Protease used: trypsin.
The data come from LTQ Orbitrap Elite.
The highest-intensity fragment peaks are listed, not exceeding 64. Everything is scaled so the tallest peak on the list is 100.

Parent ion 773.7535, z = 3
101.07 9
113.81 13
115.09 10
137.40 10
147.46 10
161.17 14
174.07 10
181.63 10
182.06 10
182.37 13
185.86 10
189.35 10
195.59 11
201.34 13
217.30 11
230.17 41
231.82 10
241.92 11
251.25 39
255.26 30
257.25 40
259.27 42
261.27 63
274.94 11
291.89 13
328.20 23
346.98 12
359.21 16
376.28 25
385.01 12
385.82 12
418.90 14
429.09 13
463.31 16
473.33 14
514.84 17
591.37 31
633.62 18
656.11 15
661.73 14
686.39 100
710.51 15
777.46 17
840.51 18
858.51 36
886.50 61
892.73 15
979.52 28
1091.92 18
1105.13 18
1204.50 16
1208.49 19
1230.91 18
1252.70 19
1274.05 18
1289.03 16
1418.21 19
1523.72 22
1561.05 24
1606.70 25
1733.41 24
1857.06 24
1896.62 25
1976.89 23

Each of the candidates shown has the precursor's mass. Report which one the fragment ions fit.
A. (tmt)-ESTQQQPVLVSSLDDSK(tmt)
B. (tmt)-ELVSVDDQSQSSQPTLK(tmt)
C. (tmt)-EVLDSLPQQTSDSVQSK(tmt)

C = (tmt)-EVLDSLPQQTSDSVQSK(tmt). b and y ions with a match: 3 for A, 2 for B and 8 for C.

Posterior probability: 99%
Fragment assignments: {"376.28": "y1+", "463.31": "y2+", "591.37": "y3+", "777.46": "y5+", "979.52": "y7+", "359.21": "b1+", "686.39": "b4+", "886.50": "b6+", "858.51": "a6+", "101.07": "imm Q", "230.17": "cleaved tag"}